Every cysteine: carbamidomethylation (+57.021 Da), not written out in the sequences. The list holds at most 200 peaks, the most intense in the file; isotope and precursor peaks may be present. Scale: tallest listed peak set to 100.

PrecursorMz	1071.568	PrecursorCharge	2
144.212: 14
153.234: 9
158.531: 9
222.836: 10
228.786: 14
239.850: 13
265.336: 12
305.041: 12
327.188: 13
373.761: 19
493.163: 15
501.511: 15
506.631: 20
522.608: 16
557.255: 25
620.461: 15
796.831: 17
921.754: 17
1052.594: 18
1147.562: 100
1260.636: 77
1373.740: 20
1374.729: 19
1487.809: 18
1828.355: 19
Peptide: QEAIDVLLLGNTLNSDLADK, probable, 90%
Modifications: none
Backbone bonds with an ion: 5 of 19
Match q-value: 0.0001
From protein: Synaptojanin-1 (Synj1, Q8CHC4)
Location: 473-492
Protein's organism: Mus musculus
Order not shown by the fragments: Q1-D5, V6-L7, N11-K20
Ions assigned: {"1147.56": "y(11)", "1260.64": "y(12) +L", "1373.74": "y(13) +L", "557.26": "b(5)", "1052.59": "b(10)"}

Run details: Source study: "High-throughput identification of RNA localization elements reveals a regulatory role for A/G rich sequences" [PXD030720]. Organism(s): Mus musculus. Sample details: material: RNA pull-down eluate from differentiated neuronal cell lysate; extract: desthiobiotinylated RNA affinity purification. The peptides result from digestion with trypsin. Analysis was carried out on Q Exactive HF. Processing: isotope clusters collapsed and converted to charge 1; other peaks left as measured.